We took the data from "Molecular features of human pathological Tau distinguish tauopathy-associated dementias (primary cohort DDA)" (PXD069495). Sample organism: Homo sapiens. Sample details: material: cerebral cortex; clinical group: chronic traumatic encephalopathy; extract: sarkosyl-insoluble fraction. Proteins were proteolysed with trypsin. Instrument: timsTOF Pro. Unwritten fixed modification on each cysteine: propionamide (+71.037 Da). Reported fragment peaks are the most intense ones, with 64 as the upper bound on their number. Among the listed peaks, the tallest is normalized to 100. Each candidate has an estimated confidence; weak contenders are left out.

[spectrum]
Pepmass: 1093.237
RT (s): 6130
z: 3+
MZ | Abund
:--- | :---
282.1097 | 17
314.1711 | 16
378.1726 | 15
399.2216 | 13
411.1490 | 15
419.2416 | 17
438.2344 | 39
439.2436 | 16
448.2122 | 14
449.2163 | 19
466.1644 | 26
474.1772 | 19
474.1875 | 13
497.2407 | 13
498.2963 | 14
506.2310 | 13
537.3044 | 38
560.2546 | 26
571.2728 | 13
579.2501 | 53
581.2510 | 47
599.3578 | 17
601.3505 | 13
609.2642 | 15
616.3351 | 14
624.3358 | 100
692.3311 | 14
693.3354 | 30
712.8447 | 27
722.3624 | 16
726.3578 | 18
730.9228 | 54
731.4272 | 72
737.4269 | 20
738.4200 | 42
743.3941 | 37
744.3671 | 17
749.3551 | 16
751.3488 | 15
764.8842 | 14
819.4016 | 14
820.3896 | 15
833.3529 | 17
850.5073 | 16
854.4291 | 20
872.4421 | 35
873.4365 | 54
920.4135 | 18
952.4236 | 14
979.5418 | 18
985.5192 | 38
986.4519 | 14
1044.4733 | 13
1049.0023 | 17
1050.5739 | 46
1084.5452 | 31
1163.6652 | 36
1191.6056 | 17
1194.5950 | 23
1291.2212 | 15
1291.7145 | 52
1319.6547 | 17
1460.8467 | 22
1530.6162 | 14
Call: IITSEAQELGDTTTLEDPSIIAEILSVYQK
Conf.: highly likely, 90%
Other candidates: none close
Chemical formula: C144H237N33O53 | Calculated monoisotopic mass: 3276.6864 Da | Intensity explained: 40% | Bonds covered: 12 of 29 | Taxon: Homo sapiens
Fragment assignments:
- y5, 624.34
- y13++ 13C, 731.43
- y13++, 730.92
- y9, 1050.57
- y3, 438.23
- y4, 537.30
- b9, 985.52
- b7, 743.39
- y10, 1163.67
- b8, 872.44
- y13, 1460.85
- y6, 737.43
- b8-H2O, 854.43
- y8, 979.54
- b7-NH3, 726.36
- internal IAE, 314.17
- y7, 850.51